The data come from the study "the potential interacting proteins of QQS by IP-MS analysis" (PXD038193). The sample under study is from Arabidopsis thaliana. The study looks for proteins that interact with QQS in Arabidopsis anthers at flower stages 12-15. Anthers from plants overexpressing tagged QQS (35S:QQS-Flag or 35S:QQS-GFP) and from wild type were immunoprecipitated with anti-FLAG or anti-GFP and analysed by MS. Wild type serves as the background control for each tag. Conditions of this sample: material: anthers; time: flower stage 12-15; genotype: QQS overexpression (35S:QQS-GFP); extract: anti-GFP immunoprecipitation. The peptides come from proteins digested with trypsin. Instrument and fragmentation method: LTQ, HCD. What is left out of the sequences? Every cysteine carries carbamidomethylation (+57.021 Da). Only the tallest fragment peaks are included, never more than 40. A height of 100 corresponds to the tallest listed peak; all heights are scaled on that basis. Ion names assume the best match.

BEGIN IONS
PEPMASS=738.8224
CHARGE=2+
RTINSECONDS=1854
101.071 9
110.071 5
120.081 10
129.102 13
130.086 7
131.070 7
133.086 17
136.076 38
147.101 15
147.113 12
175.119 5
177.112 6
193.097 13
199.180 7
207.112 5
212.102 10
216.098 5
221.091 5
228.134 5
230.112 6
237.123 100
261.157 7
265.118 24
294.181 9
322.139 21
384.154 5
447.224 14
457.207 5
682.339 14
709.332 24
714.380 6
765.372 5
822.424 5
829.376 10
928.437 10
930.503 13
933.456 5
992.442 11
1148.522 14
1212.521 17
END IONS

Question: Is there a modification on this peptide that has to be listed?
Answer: Yes, specifically oxidation on M6.

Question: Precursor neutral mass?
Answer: 1475.630 Da; that is (m/z − 1.00728) times 2.

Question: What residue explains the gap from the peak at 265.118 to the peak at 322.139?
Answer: The gap amounts to 57.021; the matching residue is glycine (G) at residue mass 57.021.

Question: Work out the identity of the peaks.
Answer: 147.113 y1 +K, 294.181 y2 +F, 682.339 y6, 829.376 y7 +M[+15.9949], 992.442 y8 +Y, 1212.521 y10 +GY, 265.118 b2 +TY, 322.139 b3 +G, 129.102 y1-H2O, 130.086 y1-NH3, 765.372 y7-CH4SO, 928.437 y8-CH4SO, 1148.522 y10-CH4SO, 237.123 a2, 193.097 YG-CO internal, 221.091 YG internal, 384.154 YGY internal, 120.081 immonium F, 136.076 immonium Y

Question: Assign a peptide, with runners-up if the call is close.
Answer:
* TYGYYM[+15.9949]SSDVFK	0.99

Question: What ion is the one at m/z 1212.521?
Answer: The ion at m/z 1212.521 is y10, corresponding to the last 10 residues (GYYMSSDVFK), charge 1+.